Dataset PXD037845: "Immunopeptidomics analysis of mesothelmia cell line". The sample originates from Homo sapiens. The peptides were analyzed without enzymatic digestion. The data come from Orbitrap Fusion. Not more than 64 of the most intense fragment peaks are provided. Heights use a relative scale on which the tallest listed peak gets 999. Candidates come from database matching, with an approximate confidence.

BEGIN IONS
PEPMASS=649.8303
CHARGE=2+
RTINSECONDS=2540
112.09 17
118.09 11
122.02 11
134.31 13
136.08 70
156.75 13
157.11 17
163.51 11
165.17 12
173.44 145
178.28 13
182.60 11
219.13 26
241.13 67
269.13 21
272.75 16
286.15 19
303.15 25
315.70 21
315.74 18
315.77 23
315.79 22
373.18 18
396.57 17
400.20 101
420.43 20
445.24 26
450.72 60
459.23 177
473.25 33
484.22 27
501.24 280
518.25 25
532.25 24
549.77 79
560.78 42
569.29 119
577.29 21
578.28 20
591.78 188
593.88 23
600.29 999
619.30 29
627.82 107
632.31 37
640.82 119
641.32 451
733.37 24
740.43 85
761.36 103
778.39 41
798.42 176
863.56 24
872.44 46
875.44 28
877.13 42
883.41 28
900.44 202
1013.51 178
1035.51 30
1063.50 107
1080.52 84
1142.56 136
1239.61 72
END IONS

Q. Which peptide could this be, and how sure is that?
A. RESQPYRYTV (prob. 0.99)

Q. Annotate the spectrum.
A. [(118.09, "y1"), (219.13, "y2"), (798.42, "y6"), (1013.51, "y8"), (1142.56, "y9"), (286.15, "b2"), (373.18, "b3"), (501.24, "b4"), (761.36, "b6"), (459.23, "b7^2"), (1080.52, "b8"), (269.13, "b2-NH3"), (484.22, "b4-NH3"), (900.44, "b7-NH3"), (450.72, "b7-NH3^2"), (1063.50, "b8-NH3"), (532.25, "b8-NH3^2"), (473.25, "a4"), (733.37, "a6"), (640.82, "precursor-H2O^2"), (641.32, "precursor-NH3^2"), (112.09, "imm(R-NH3)"), (136.08, "imm(Y)")]

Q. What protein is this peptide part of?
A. Integrin beta-4 (ITGB4, P16144), residues 1289 to 1298.

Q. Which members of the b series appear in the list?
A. b2, b3, b4, b6, b7 and b8.

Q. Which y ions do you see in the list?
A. y1, y2, y6, y8 and y9.

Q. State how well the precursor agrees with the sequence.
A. Calc. m/z 649.8280, error +3.5 ppm.